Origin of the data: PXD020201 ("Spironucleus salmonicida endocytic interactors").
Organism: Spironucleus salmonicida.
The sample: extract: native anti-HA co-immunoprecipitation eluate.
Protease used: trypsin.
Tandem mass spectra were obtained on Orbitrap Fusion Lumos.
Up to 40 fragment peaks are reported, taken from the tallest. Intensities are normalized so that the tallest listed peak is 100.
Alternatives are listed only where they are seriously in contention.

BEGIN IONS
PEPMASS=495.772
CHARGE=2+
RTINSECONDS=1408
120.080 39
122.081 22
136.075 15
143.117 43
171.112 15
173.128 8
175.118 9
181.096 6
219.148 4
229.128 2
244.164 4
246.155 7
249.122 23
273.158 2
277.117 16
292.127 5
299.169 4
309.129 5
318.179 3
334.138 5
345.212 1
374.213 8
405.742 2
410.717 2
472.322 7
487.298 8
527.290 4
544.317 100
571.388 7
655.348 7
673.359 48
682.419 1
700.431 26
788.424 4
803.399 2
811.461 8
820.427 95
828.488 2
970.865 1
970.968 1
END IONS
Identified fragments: y1 +R 175.118 | y2 +A 246.155 | y3 +Q 374.213 | y4 +L 487.298 | y5 +G 544.317 | y6 +E 673.359 | y7 +F 820.427 | y7^2 410.717 | b2 +AV 171.112 | b3 +F 318.179 | y2-17 229.128 | y5-17 527.290 | y6-18 655.348 | y7-17 803.399 | a2 143.117 | internal FE-28 249.122 | internal FE 277.117 | internal GLQ 299.169 | internal FEG 334.138 | imm(F) 120.080
Proposed peptide: AVFEGLQAR - secure, 99%
Mods: none; Formula: C44H71N13O13; Backbone bonds with an ion: 7 of 8; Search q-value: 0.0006; From protein: Uncharacterized protein (SS50377_17356, V6LFI3); Observed mass: 989.529 Da; Residues the ladder does not order: A1-V2